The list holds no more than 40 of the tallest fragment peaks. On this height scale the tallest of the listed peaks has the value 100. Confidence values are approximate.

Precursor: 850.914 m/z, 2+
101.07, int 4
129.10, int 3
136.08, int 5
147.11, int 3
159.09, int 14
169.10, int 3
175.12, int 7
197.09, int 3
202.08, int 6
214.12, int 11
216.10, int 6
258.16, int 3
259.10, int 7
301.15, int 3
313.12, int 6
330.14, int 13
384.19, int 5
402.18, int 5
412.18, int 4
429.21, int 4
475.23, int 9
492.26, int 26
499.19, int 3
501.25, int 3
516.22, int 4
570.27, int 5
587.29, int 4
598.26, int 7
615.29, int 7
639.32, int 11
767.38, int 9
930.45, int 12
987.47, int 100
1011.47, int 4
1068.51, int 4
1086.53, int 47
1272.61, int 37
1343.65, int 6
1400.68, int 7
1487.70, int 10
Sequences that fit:
- VNSGAWVGYQFPGYR (prob. 99%)
Mods: none
Calculated monoisotopic mass: 1699.8107 Da
Matched intensity: 89%
Cleavages seen: 11 of 14
Measured neutral mass: 1699.813 Da
Order not shown by the fragments: V1-N2, P12-Y14
Fragment ions:
101.07, int 4 = imm Q
129.10, int 3 = ?
136.08, int 5 = imm Y
147.11, int 3 = ?
159.09, int 14 = imm W
169.10, int 3 = ?
175.12, int 7 = y1
197.09, int 3 = b2-NH3
202.08, int 6 = int NS
214.12, int 11 = b2
216.10, int 6 = int SGA
258.16, int 3 = ?
259.10, int 7 = int NSG
301.15, int 3 = b3
313.12, int 6 = ?
330.14, int 13 = int NSGA
384.19, int 5 = ?
402.18, int 5 = int SGAW
412.18, int 4 = b5-NH3
429.21, int 4 = b5
475.23, int 9 = y4-NH3
492.26, int 26 = y4
499.19, int 3 = ?
501.25, int 3 = ?
516.22, int 4 = ?
570.27, int 5 = ?
587.29, int 4 = a6
598.26, int 7 = b6-NH3
615.29, int 7 = b6
639.32, int 11 = y5
767.38, int 9 = y6
930.45, int 12 = y7
987.47, int 100 = y8
1011.47, int 4 = ?
1068.51, int 4 = ?
1086.53, int 47 = y9
1272.61, int 37 = y10
1343.65, int 6 = y11
1400.68, int 7 = y12
1487.70, int 10 = y13

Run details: Sample from Danio rerio. Sample details: material: larval heads. The protease used was trypsin. Measurements were performed with Q Exactive as the instrument. Fragment peaks have been charge-reduced to 1+ wherever their charge could be determined.